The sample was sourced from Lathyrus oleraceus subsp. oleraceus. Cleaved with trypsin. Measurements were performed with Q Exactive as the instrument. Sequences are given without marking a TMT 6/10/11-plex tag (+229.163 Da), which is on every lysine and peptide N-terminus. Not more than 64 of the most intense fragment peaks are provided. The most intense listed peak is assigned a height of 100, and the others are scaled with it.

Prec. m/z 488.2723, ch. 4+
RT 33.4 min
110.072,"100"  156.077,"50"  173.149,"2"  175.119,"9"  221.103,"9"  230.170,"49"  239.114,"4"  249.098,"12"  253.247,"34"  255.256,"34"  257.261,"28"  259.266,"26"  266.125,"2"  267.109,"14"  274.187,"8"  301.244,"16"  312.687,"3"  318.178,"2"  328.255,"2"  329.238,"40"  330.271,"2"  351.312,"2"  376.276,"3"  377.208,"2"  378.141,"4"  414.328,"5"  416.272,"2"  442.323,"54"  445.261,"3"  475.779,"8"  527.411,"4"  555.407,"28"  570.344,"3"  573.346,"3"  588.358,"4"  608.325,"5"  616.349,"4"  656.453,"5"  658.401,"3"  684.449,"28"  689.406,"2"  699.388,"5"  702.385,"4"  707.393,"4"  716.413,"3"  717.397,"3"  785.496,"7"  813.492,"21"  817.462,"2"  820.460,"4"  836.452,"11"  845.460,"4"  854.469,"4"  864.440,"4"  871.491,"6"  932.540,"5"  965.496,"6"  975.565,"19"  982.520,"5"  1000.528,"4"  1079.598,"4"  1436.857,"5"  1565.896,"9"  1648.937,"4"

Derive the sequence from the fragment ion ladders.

The precursor sits at m/z 488.2723 with charge 4+, so the neutral mass is 1949.060 Da.

Take water plus a proton (19.018) as the start and read the y series from the C-terminus:
y1 156.077: +137.059 = H
y 871.491: +715.414 = a gap, left open
y 1000.528: +129.037 = E
Spacing between the final y ion and MH+: 949.54 = a gap, left open

Stepping through the b ions from the N-terminus, beginning from a proton (1.007):
b1 329.238: +328.231 = V with the terminal +229.16
b2 442.323: +113.085 = L/I
b3 555.407: +113.084 = L/I
b4 684.449: +129.042 = E
b5 813.492: +129.043 = E
b7 1079.598: +266.106 = a gap that could be E + H
b8 1436.857: +357.259 = K(+229.16)
b9 1565.896: +129.039 = E
Last b ion to MH+ minus water: 366.16 = a gap, left open

The complement of y 1000.528 lies 137.05 from b 813.492: H
The complement of y 156.077 lies 229.10 from b 1565.896: a gap that could be Q + T

Reading, N- to C-terminus: VLLEEHEKE[229.10 Da]H (unresolved stretches are given as masses). I and L are not distinguished.

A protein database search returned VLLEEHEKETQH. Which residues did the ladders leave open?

TQ accounts for the 229.10 gap (calc. 229.106).
Whole peptide: calculated 1949.062 Da, measured 1949.060.

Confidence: high, 99%
Fragment matches: y1 +H 156.077, y5 871.491, y6 +E 1000.528, b1 +V 329.238, b2 +L 442.323, b3 +L 555.407, b4 +E 684.449, b5 +E 813.492, b6^2 +H 475.779, b7 +E 1079.598, b8 +K 1436.857, b9 +E 1565.896, y2-18 266.125, y2-17 267.109, y6-18 982.520, b6-18 932.540, b10-18 1648.937, a1 301.244, a2 414.328, a3 527.411, a4 656.453, a5 785.496, KET-18 internal 570.344, KET internal 588.358, EKE internal 616.349, KETQ internal 716.413, EKET internal 717.397, imm. H 110.072, cleaved tag 230.170